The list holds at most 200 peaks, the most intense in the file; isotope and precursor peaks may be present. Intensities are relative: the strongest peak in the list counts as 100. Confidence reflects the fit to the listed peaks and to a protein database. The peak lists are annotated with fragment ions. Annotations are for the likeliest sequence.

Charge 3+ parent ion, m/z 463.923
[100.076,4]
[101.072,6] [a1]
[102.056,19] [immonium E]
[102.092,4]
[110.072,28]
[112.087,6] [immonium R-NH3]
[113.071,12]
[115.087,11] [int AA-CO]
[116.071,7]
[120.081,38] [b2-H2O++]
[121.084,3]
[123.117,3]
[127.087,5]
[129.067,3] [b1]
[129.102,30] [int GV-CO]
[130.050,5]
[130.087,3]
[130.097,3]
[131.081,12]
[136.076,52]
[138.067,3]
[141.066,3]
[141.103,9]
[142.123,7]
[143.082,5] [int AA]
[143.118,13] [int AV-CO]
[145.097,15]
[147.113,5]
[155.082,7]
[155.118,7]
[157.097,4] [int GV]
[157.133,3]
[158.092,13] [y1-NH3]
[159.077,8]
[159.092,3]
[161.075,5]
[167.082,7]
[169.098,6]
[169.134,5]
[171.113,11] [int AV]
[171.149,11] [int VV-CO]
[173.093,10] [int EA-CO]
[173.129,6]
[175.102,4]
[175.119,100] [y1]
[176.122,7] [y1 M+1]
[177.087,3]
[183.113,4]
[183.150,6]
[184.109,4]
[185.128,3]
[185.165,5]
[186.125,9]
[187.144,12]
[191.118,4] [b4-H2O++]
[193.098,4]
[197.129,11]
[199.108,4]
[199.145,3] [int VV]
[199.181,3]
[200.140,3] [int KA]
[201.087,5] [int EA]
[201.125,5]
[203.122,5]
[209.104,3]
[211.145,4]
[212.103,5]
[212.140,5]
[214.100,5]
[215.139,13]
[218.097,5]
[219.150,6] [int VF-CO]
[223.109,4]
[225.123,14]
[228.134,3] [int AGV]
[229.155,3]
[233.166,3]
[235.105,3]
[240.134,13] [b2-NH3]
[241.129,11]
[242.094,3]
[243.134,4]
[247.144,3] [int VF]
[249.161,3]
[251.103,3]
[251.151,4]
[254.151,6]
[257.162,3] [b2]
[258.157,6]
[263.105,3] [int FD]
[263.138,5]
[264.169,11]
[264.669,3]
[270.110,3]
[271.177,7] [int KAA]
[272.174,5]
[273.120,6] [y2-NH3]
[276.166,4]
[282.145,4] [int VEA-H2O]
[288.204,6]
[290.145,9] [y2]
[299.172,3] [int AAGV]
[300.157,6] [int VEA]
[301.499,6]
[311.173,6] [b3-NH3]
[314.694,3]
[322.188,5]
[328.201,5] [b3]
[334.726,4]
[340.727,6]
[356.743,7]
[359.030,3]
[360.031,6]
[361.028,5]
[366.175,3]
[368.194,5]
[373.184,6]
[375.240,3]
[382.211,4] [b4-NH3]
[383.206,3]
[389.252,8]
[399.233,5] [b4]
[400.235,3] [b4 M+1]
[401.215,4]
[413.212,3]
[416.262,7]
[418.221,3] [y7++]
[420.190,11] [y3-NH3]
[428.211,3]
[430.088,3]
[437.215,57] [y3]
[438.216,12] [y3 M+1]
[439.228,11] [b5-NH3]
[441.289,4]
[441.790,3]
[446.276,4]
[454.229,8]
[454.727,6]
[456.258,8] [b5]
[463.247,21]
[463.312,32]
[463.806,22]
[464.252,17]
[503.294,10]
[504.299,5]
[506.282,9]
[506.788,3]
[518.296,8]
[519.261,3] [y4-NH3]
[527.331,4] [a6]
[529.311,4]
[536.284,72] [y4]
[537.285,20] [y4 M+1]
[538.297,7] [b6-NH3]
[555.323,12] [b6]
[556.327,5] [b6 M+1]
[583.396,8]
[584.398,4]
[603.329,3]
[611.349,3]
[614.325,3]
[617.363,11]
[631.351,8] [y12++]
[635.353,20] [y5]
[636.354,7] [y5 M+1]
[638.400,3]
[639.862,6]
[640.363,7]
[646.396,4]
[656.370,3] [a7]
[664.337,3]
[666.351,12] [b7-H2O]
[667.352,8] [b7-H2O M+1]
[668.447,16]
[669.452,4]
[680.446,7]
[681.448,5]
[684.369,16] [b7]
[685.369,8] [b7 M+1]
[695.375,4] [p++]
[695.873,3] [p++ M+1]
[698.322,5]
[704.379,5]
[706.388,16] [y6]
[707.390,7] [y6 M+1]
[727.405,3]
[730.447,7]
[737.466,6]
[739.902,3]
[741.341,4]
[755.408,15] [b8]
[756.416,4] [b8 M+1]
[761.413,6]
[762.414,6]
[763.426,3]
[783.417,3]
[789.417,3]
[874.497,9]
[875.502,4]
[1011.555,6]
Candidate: [+57.0215]-AKAAGVEAVVFDR 0.80; AK[+57.0215]AAGVEAVVFDR 0.10
Species: Streptomyces peucetius | Measured neutral mass: 1388.747 Da

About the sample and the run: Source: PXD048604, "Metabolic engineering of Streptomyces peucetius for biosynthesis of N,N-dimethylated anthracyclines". Species: Streptomyces peucetius subsp. caesius. The enzyme used for digestion was trypsin. Fragmentation: HCD; instrument: Q Exactive HF.